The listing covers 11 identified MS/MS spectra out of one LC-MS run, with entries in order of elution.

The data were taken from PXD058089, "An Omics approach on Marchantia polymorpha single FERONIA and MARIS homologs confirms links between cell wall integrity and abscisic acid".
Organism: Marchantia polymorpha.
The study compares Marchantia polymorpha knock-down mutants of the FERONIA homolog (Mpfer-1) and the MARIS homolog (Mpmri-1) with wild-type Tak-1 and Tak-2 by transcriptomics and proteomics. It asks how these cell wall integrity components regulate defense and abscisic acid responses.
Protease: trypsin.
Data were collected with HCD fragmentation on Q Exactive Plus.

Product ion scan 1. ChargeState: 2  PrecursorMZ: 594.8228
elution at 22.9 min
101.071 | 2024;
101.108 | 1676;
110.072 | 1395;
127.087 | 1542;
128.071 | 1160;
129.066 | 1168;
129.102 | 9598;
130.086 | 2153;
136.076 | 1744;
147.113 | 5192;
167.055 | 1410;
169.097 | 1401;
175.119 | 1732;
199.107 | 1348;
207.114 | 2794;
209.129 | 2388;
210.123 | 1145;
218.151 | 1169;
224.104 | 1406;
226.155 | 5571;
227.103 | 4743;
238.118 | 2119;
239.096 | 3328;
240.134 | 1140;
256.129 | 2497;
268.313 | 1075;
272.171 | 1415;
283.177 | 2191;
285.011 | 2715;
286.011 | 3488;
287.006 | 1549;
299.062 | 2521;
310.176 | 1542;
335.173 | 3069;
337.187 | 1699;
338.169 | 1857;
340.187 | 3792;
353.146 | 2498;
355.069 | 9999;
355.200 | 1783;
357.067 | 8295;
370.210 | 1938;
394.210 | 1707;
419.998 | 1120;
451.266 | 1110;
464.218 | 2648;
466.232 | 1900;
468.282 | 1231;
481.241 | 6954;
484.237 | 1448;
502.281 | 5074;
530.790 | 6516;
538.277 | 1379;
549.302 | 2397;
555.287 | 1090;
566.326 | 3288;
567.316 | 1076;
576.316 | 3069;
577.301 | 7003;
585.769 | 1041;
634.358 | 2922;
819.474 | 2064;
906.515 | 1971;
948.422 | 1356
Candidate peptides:
1. GAGPSGKPLNYK, probability 99%
Modifications: none
Theoretical neutral mass: 1187.6299 Da
Error: +1.0 ppm
Explained intensity: 25%
Bonds covered: 6 of 11
Stretches of unproven order: G1-A2, P4-S5, G6-K7, P8-N10
What each peak is:
- 101.071: a(2)
- 101.108: imm(K)
- 129.066: b(2)
- 129.102: y(1)-H2O
- 130.086: y(1)-NH3
- 136.076: imm(Y)
- 147.113: y(1)
- 310.176: y(2)
- 502.281: y(9)^2+
- 530.790: y(10)^2+
- 555.287: b(7)
- 634.358: y(5)
- 819.474: y(7)

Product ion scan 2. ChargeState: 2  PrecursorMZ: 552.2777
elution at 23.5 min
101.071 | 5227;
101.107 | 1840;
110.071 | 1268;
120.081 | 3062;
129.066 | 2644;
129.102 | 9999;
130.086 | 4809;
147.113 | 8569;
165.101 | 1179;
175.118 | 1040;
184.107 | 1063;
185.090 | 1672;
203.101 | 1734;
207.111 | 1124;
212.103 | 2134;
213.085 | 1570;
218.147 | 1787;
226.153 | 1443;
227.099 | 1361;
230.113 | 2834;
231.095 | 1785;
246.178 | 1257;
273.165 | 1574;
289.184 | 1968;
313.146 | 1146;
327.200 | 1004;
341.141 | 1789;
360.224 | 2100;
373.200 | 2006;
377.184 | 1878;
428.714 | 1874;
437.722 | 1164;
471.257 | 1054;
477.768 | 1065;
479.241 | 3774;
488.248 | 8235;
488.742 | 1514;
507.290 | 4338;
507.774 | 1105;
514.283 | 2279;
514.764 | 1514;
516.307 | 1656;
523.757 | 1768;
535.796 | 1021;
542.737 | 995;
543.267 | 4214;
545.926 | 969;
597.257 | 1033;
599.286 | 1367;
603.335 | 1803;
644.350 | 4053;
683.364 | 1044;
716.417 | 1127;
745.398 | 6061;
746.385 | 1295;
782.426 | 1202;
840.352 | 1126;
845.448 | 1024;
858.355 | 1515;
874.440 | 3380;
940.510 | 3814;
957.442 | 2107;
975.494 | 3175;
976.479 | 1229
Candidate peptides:
1. GATETHFNVK, probability 99%
Modifications: none
Theoretical neutral mass: 1102.5407 Da
Error: +0.1 ppm
Explained intensity: 65%
Bonds covered: 8 of 9
Stretches of unproven order: G1-A2
What each peak is:
- 101.071: a(2)
- 101.107: imm(K)
- 110.071: imm(H)
- 120.081: imm(F)
- 129.066: b(2)
- 129.102: y(1)-H2O
- 130.086: y(1)-NH3
- 147.113: y(1)
- 212.103: b(3)-H2O
- 230.113: b(3)
- 246.178: y(2)
- 341.141: b(4)-H2O
- 360.224: y(3)
- 373.200: y(6)^2+
- 428.714: y(7)-H2O^2+
- 437.722: y(7)^2+
- 479.241: y(8)-H2O^2+
- 488.248: y(8)^2+
- 507.290: y(4)
- 514.764: y(9)-H2O^2+
- 543.267: prec-H2O^2+
- 597.257: b(6)
- 644.350: y(5)
- 745.398: y(6)
- 840.352: b(8)-H2O
- 874.440: y(7)
- 957.442: b(9)
- 975.494: y(8)

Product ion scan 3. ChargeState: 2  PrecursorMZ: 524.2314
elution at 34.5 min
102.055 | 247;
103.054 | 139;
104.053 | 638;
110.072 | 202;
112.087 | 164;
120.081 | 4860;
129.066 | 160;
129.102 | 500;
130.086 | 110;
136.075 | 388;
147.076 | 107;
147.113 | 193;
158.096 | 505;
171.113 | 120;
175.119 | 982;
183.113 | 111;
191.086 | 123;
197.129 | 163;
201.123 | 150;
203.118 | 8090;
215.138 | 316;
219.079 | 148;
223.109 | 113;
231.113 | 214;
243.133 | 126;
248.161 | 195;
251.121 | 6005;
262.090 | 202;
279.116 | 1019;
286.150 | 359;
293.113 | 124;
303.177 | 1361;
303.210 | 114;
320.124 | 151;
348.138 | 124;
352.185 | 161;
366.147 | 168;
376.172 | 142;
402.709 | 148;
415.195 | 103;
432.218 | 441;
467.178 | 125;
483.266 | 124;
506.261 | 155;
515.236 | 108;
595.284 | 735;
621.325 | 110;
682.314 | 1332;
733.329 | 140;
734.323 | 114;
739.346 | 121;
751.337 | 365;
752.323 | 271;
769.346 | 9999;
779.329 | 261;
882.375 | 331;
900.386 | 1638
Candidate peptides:
1. FMSSYEQR, probability 99%
Modifications: none
Theoretical neutral mass: 1046.4491 Da
Error: -0.8 ppm
Explained intensity: 71%
Bonds covered: 7 of 7
Stretches of unproven order: none
What each peak is:
- 102.055: imm(E)
- 104.053: imm(M)
- 112.087: imm(R-NH3)
- 120.081: imm(F)
- 136.075: imm(Y)
- 175.119: y(1)
- 191.086: int MS-CO
- 219.079: int MS
- 251.121: a(2)
- 279.116: b(2)
- 286.150: y(2)-NH3
- 293.113: int YE
- 303.177: y(2)
- 348.138: b(3)-H2O
- 366.147: b(3)
- 376.172: y(6)-H2O^2+
- 415.195: y(3)-NH3
- 432.218: y(3)
- 467.178: int SSYE
- 595.284: y(4)
- 682.314: y(5)
- 751.337: y(6)-H2O
- 752.323: y(6)-NH3
- 769.346: y(6)
- 882.375: y(7)-H2O
- 900.386: y(7)

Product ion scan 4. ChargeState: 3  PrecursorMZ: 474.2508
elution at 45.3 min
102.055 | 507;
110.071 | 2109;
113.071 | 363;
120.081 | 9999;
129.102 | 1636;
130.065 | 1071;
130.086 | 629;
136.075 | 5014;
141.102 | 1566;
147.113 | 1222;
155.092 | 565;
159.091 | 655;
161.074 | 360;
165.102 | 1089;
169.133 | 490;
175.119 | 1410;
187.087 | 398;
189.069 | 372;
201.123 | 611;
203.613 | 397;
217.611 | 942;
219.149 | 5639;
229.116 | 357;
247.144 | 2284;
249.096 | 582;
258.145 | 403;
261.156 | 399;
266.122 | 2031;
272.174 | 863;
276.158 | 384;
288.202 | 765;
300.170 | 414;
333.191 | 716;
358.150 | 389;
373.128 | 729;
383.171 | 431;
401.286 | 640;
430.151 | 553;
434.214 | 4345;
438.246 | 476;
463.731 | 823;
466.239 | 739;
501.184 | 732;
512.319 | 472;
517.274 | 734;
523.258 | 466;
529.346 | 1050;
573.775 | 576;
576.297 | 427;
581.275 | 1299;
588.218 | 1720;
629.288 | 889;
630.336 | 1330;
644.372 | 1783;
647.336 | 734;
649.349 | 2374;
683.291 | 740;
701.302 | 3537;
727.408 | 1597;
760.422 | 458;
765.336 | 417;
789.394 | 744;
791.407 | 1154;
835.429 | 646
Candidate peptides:
1. HQPAPVM(ox)DQLLR, probability 99%
Modifications: oxidation on M7
Theoretical neutral mass: 1419.7293 Da
Error: +0.9 ppm
Explained intensity: 26%
Bonds covered: 8 of 11
Stretches of unproven order: H1-Q2, P3-A4, P5-V6
What each peak is:
- 110.071: imm(H)
- 175.119: y(1)
- 217.611: b(4)^2+
- 249.096: b(2)-NH3
- 266.122: b(2)
- 288.202: y(2)
- 401.286: y(3)
- 434.214: b(4)
- 512.319: y(4)-NH3
- 529.346: y(4)
- 630.336: b(6)
- 644.372: y(5)
- 727.408: y(6)-CH4SO
- 791.407: y(6)

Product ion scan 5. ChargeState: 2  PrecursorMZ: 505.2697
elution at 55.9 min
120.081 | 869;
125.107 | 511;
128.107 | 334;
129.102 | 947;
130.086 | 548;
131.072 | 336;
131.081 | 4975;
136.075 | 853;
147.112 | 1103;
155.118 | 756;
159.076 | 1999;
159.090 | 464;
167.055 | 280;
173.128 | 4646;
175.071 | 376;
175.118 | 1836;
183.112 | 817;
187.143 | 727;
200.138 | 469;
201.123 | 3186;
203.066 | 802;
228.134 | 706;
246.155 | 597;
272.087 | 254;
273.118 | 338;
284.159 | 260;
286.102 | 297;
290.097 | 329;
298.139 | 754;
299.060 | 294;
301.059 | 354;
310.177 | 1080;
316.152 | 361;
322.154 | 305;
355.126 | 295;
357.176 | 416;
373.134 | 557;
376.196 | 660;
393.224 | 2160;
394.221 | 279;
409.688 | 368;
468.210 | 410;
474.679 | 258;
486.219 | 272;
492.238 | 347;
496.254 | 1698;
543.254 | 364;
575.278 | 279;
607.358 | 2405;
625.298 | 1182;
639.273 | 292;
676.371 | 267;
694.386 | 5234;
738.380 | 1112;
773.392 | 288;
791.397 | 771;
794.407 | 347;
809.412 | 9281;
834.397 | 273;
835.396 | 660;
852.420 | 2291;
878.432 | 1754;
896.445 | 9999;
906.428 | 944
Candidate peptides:
1. LSDSTIFAR, probability 99%
Modifications: none
Theoretical neutral mass: 1008.5240 Da
Error: +0.8 ppm
Explained intensity: 61%
Bonds covered: 7 of 8
Stretches of unproven order: T5-I6
What each peak is:
- 120.081: imm(F)
- 173.128: a(2)
- 175.071: int SD-CO
- 175.118: y(1)
- 183.112: b(2)-H2O
- 201.123: b(2)
- 203.066: int SD
- 246.155: y(2)
- 272.087: int SDS-H2O
- 290.097: int SDS
- 298.139: b(3)-H2O
- 316.152: b(3)
- 376.196: y(3)-NH3
- 393.224: y(3)
- 486.219: b(5)-H2O
- 607.358: y(5)
- 676.371: y(6)-H2O
- 694.386: y(6)
- 791.397: y(7)-H2O
- 809.412: y(7)
- 878.432: y(8)-H2O
- 896.445: y(8)
Likely interfering peptide: SANLEWYK (2+, m/z 505.75): y(1) 147.112, b(2) 159.076, b(3) 273.118, y(2) 310.177, y(3) 496.254, y(4) 625.298, y(5) 738.380, y(6) 852.420

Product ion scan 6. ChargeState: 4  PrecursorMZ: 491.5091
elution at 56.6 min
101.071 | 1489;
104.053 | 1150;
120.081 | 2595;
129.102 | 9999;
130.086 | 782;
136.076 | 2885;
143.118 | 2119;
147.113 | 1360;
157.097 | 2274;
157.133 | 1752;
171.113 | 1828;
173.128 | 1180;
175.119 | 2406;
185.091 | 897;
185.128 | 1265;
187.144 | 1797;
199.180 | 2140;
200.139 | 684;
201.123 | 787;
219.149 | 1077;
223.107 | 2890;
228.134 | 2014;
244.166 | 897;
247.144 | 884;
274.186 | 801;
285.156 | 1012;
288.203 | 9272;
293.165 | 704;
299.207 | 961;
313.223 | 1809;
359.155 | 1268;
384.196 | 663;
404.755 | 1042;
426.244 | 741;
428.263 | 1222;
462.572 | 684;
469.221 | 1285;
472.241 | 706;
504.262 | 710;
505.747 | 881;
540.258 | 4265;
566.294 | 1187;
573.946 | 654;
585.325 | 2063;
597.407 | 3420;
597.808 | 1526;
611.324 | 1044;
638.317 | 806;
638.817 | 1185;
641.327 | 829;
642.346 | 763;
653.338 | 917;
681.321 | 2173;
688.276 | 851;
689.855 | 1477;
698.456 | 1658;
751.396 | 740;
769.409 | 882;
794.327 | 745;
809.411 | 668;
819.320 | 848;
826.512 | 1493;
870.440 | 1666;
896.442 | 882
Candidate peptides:
1. LLKDDPSLANSKDYDLR, probability 99%
Modifications: none
Theoretical neutral mass: 1962.0058 Da
Error: +0.7 ppm
Explained intensity: 32%
Bonds covered: 10 of 16
Stretches of unproven order: L1-D5, L8-A9, Y14-D15
What each peak is:
- 136.076: imm(Y)
- 175.119: y(1)
- 199.180: a(2)
- 288.203: y(2)
- 293.165: b(5)^2+
- 359.155: int KDD
- 472.241: int LKDD
- 505.747: y(8)^2+
- 566.294: y(4)
- 585.325: b(5)
- 597.808: y(10)^2+
- 641.327: y(11)^2+
- 681.321: y(5)
- 689.855: y(12)^2+
- 751.396: b(7)-H2O
- 769.409: b(7)
- 809.411: y(6)
- 896.442: y(7)

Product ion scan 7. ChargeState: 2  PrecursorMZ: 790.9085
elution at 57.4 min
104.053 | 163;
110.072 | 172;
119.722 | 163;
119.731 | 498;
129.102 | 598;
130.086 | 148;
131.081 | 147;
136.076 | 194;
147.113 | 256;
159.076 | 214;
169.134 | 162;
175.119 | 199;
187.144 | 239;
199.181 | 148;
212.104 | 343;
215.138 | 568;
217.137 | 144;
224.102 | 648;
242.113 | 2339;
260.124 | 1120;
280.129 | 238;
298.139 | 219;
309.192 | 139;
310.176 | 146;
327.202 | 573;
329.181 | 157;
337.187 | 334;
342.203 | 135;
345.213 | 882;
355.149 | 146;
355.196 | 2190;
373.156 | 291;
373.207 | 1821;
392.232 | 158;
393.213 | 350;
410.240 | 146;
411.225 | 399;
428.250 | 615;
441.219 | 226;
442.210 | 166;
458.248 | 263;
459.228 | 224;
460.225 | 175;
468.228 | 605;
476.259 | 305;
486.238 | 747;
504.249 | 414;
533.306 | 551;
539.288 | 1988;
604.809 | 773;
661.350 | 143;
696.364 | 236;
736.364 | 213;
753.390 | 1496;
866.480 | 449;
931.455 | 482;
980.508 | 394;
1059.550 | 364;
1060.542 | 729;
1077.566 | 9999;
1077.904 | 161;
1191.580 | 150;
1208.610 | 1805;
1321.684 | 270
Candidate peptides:
1. GTTLMPNIGYGSNKK, probability 99%
Modifications: none
Theoretical neutral mass: 1579.8028 Da
Error: -0.2 ppm
Explained intensity: 78%
Bonds covered: 10 of 14
Stretches of unproven order: G1-T2, G11-K14
What each peak is:
- 104.053: imm(M)
- 129.102: y(1)-H2O
- 130.086: y(1)-NH3
- 131.081: a(2)
- 136.076: imm(Y)
- 147.113: y(1)
- 159.076: b(2)
- 187.144: int TL-CO
- 212.104: int PN
- 215.138: int TL
- 242.113: b(3)-H2O
- 260.124: b(3)
- 345.213: a(4)
- 355.196: b(4)-H2O
- 373.207: b(4)
- 486.238: b(5)-H2O
- 504.249: b(5)
- 533.306: y(5)
- 539.288: y(10)^2+
- 604.809: y(11)^2+
- 661.350: y(12)^2+
- 696.364: y(6)
- 736.364: y(7)-NH3
- 753.390: y(7)
- 866.480: y(8)
- 980.508: y(9)
- 1059.550: y(10)-H2O
- 1060.542: y(10)-NH3
- 1077.566: y(10)
- 1191.580: y(11)-NH3
- 1208.610: y(11)
- 1321.684: y(12)

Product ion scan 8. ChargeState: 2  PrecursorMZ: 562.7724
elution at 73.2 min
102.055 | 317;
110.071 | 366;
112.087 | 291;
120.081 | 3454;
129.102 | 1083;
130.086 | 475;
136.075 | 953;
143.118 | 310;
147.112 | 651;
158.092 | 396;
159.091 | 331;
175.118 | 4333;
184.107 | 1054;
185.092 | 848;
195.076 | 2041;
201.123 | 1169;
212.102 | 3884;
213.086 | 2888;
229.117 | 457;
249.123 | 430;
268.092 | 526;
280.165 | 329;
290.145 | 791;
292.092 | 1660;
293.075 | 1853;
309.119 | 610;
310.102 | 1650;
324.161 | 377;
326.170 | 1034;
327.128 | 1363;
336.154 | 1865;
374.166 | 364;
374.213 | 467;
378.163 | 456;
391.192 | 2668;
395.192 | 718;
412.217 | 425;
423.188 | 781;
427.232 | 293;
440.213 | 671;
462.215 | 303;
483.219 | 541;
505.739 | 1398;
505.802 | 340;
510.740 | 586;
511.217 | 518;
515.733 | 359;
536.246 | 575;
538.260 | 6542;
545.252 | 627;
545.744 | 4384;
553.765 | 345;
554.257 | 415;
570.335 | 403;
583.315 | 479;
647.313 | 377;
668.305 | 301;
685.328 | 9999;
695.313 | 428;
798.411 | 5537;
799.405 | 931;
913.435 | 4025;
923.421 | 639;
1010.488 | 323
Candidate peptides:
1. NPDIFFTDR, probability 99%
Modifications: none
Theoretical neutral mass: 1123.5298 Da
Error: +0.4 ppm
Explained intensity: 70%
Bonds covered: 8 of 8
Stretches of unproven order: none
What each peak is:
- 112.087: imm(R-NH3)
- 120.081: imm(F)
- 158.092: y(1)-NH3
- 175.118: y(1)
- 184.107: a(2)
- 185.092: int PD-CO
- 195.076: b(2)-NH3
- 201.123: int DI-CO
- 212.102: b(2)
- 213.086: int PD
- 229.117: int DI
- 249.123: int FT
- 290.145: y(2)
- 309.119: b(3)-H2O
- 310.102: b(3)-NH3
- 326.170: int PDI
- 327.128: b(3)
- 374.166: y(3)-NH3
- 391.192: y(3)
- 412.217: a(4)
- 423.188: b(4)-NH3
- 440.213: b(4)
- 511.217: int FFTD
- 538.260: y(4)
- 553.765: prec-H2O^2+
- 554.257: prec-NH3^2+
- 668.305: y(5)-NH3
- 685.328: y(5)
- 798.411: y(6)
- 913.435: y(7)
- 1010.488: y(8)

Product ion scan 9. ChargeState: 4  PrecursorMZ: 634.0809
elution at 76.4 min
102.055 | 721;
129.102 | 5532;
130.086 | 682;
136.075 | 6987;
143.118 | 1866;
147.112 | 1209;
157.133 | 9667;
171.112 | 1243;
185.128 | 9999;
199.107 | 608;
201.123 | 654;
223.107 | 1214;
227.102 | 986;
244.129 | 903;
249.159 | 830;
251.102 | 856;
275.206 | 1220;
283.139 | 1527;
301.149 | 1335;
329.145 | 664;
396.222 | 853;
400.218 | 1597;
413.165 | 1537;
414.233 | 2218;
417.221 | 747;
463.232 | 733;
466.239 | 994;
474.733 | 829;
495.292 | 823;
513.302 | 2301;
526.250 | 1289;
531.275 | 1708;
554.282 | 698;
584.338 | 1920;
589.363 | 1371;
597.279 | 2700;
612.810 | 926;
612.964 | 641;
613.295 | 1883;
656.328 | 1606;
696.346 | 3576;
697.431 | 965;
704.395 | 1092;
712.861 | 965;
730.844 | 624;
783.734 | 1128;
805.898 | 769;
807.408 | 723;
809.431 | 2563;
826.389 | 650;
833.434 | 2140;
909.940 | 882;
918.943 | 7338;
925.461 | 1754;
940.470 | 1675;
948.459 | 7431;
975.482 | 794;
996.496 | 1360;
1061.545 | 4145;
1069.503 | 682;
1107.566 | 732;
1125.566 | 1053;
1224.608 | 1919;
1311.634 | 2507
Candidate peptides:
1. IAVGDKIPEGELSYIDEDNSLKK, probability 99%
Modifications: none
Theoretical neutral mass: 2532.2959 Da
Error: -0.6 ppm
Explained intensity: 77%
Bonds covered: 16 of 22
Stretches of unproven order: G4-K6, P8-E9, G10-E11, N19-L21
What each peak is:
- 102.055: imm(E)
- 129.102: y(1)-H2O
- 130.086: y(1)-NH3
- 136.075: imm(Y)
- 143.118: int AV-CO
- 147.112: y(1)
- 157.133: a(2)
- 171.112: int AV
- 185.128: b(2)
- 199.107: int PE-CO
- 201.123: int LS
- 223.107: int SY-CO
- 227.102: int PE
- 244.129: int DK
- 251.102: int SY
- 275.206: y(2)
- 301.149: int GDK
- 400.218: int VGDK
- 413.165: int PEGE
- 414.233: int GDKI
- 417.221: y(7)^2+
- 474.733: y(8)^2+
- 526.250: int PEGEL
- 531.275: y(9)^2+
- 584.338: b(6)
- 589.363: y(5)
- 612.810: y(10)^2+
- 612.964: y(16)^3+
- 656.328: y(11)^2+
- 704.395: y(6)
- 712.861: y(12)^2+
- 783.734: y(21)^3+
- 805.898: y(14)^2+
- 807.408: y(22)^3+
- 833.434: y(7)
- 909.940: y(16)-H2O^2+
- 918.943: y(16)^2+
- 948.459: y(8)
- 975.482: y(17)^2+
- 1061.545: y(9)
- 1125.566: y(20)^2+
- 1224.608: y(10)
- 1311.634: y(11)

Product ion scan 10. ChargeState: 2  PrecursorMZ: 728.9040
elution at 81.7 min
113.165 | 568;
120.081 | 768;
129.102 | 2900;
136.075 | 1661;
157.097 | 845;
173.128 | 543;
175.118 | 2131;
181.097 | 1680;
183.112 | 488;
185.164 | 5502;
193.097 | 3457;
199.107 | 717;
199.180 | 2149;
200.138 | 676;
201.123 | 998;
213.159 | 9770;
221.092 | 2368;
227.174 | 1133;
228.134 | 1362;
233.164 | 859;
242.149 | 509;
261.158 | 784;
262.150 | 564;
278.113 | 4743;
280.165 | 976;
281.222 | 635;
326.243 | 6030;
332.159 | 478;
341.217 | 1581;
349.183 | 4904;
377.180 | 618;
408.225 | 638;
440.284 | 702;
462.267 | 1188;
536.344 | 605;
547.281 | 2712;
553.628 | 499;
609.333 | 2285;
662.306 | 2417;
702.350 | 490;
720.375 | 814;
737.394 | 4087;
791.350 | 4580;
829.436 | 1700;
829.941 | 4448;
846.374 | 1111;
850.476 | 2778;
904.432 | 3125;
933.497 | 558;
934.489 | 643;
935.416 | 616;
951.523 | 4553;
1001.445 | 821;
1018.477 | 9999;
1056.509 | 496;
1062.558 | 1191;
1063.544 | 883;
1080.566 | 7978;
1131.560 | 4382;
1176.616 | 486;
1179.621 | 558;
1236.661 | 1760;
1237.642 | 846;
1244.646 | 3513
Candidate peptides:
1. LVLINLEDGSVER, probability 99%
Modifications: none
Theoretical neutral mass: 1455.7933 Da
Error: +0.1 ppm
Explained intensity: 47%
Bonds covered: 8 of 12
Stretches of unproven order: L1-V2, G9-E12
What each peak is:
- 175.118: y(1)
- 185.164: a(2)
- 199.180: int LI-CO
- 200.138: int IN-CO
- 213.159: b(2)
- 227.174: int LI
- 228.134: int IN
- 326.243: b(3)
- 341.217: int LIN
- 440.284: int VLIN
- 536.344: b(5)-NH3
- 547.281: y(5)
- 662.306: y(6)
- 791.350: y(7)
- 904.432: y(8)
- 1001.445: y(9)-NH3
- 1018.477: y(9)
- 1131.560: y(10)
- 1244.646: y(11)

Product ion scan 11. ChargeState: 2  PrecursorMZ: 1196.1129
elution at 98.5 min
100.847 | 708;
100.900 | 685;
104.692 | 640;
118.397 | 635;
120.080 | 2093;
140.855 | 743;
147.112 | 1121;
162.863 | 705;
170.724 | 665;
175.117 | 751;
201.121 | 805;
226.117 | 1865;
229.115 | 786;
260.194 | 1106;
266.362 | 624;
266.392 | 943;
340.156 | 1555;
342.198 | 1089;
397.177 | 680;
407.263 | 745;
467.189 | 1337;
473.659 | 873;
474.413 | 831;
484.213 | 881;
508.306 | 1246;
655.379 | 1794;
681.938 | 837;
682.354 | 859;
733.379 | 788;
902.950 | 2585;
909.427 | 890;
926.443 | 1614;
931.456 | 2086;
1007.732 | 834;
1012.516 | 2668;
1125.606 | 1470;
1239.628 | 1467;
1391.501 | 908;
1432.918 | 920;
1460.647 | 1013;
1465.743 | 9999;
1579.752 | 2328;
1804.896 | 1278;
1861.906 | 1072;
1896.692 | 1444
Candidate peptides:
1. LDLTSGPQNPENIDELFTFLK, probability 99%
Modifications: none
Theoretical neutral mass: 2390.2006 Da
Error: +4.5 ppm
Explained intensity: 67%
Bonds covered: 13 of 20
Stretches of unproven order: L1-D2, T4-S5, P7-N9, P10-E11, D14-L16
What each peak is:
- 120.080: imm(F)
- 147.112: y(1)
- 201.121: a(2)
- 226.117: int PQ
- 229.115: b(2)
- 260.194: y(2)
- 340.156: int PQN
- 342.198: b(3)
- 397.177: int GPQN
- 407.263: y(3)
- 508.306: y(4)
- 655.379: y(5)
- 733.379: y(12)^2+
- 902.950: y(15)^2+
- 909.427: b(9)-NH3
- 926.443: b(9)
- 931.456: y(16)^2+
- 1012.516: y(8)
- 1125.606: y(9)
- 1239.628: y(10)
- 1465.743: y(12)
- 1804.896: y(15)
- 1861.906: y(16)